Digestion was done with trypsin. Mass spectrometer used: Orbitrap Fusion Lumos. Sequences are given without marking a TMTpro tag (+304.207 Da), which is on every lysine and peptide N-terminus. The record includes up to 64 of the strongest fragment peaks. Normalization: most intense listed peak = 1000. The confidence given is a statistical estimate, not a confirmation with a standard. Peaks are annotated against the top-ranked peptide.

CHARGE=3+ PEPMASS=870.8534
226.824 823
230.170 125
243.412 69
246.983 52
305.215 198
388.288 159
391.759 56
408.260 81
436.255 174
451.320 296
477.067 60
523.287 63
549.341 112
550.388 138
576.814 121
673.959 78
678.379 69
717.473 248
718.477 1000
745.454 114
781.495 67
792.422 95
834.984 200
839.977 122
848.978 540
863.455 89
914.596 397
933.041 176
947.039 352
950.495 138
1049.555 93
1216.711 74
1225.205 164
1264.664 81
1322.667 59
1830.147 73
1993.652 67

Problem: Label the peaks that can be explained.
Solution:
mz,ion
305.215,intact tag
408.260,a1
436.255,b1
451.320,y1
549.341,b2
550.388,y2
673.959,y7++
678.379,b3
717.473,y8++
718.477,y4
745.454,QSKP internal
781.495,y9++
792.422,b4
839.977,b10-H2O++
848.978,b10++
863.455,b5
914.596,y6
947.039,b12++
950.495,b6
1049.555,b7
1264.664,b9

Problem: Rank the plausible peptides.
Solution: MIENASVQSKPVPAVK [0.99]

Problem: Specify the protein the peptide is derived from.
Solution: Protein-P-II uridylyltransferase (glnD, Q6MLQ2), residues 676 to 691.

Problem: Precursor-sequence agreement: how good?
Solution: Since the calculated m/z is 870.8538, the error works out to -0.5 ppm.

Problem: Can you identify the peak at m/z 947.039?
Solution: That peak, m/z 947.039, is b12++: the first 12 residues (MIENASVQSKPV), charge 2+.

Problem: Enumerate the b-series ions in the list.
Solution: b1, b2, b3, b4, b5, b6, b7, b9, b10 and b12.